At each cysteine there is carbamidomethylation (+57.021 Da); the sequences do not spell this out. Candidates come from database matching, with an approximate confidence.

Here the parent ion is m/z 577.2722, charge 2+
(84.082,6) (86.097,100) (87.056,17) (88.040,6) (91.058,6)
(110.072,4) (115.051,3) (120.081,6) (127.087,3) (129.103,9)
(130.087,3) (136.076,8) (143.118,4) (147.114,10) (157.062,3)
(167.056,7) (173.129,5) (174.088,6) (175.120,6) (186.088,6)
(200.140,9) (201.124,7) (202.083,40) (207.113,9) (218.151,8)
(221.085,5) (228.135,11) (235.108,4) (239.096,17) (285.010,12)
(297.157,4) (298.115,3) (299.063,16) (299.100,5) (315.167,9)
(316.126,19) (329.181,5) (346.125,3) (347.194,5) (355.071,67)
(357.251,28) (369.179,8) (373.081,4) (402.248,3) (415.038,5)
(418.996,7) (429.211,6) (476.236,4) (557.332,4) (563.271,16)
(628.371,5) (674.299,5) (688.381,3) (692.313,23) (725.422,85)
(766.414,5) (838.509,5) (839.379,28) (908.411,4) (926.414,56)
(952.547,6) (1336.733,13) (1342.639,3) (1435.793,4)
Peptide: GGISFESEEAK, 0.99
Elemental formula: C49H76N12O20; Monoisotopic mass: 1152.5299 Da; Cleavages seen: 9 of 10; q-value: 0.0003
Peak identities: 84.08 is K-NH3 immonium, 86.10 is L/I immonium, 87.06 is a2, 115.05 is b2, 120.08 is F immonium, 129.10 is y1-H2O, 130.09 is y1-NH3, 147.11 is y1, 200.14 is a3, 201.12 is y2-NH3, 207.11 is int. SF-CO, 218.15 is y2, 228.14 is b3, 235.11 is int. SF, 297.16 is b4-H2O, 315.17 is b4, 329.18 is y3-H2O, 346.13 is int. ESE, 347.19 is y3, 476.24 is y4, 563.27 is y5, 674.30 is y6-H2O, 692.31 is y6, 839.38 is y7, 908.41 is y8-H2O, 926.41 is y8

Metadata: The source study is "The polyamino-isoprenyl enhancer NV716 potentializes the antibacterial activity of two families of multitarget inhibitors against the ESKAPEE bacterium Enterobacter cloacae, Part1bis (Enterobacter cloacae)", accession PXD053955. The sample was sourced from Enterobacter cloacae. Peptides were generated by digestion with trypsin. Measurements were performed with Q Exactive Plus as the instrument. The software merged each recognised isotope cluster into one peak at charge 1.